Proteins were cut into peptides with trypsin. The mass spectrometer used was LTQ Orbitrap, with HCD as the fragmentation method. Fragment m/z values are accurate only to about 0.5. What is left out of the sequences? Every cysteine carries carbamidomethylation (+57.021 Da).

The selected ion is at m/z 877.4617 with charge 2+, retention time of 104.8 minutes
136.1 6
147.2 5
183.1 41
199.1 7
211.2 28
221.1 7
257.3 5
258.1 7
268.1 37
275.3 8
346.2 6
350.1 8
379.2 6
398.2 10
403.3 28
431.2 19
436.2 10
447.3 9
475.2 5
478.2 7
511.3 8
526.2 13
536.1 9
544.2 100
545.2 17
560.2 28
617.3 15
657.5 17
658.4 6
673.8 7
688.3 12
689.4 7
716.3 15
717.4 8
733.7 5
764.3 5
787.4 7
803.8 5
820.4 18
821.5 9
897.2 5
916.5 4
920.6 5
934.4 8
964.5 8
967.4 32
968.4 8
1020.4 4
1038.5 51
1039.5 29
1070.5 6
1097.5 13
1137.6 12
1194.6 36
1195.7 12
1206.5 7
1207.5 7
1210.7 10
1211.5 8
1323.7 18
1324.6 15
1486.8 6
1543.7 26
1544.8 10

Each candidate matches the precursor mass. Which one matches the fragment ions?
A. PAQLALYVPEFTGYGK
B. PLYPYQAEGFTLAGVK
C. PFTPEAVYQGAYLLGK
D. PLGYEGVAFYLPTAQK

D. Ion matches (b and y): 1 for A, 3 for B, 3 for C and 24 for D.

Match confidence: 99%
Fragment ions:
136.1 → Imm-Y
147.2 → y1
183.1 → a2
211.2 → b2
257.3 → y2-H2O
258.1 → y2-NH3
268.1 → b3
275.3 → y2
346.2 → y3
403.3 → a4
431.2 → b4
447.3 → y4
475.2 → y8-H2O++
526.2 → y5-H2O
544.2 → y5
545.2 → y5 isotope
560.2 → b5
617.3 → b6
657.5 → y6
658.4 → y6 isotope
688.3 → a7
716.3 → b7
717.4 → b7 isotope
787.4 → b8
820.4 → y7
821.5 → y7 isotope
916.5 → b9-H2O
934.4 → b9
967.4 → y8
968.4 → y8 isotope
1020.4 → y9-H2O
1038.5 → y9
1039.5 → y9 isotope
1097.5 → b10
1137.6 → y10
1194.6 → y11
1195.7 → y11 isotope
1210.7 → b11
1211.5 → b11 isotope
1323.7 → y12
1324.6 → y12 isotope
1486.8 → y13
1543.7 → y14
1544.8 → y14 isotope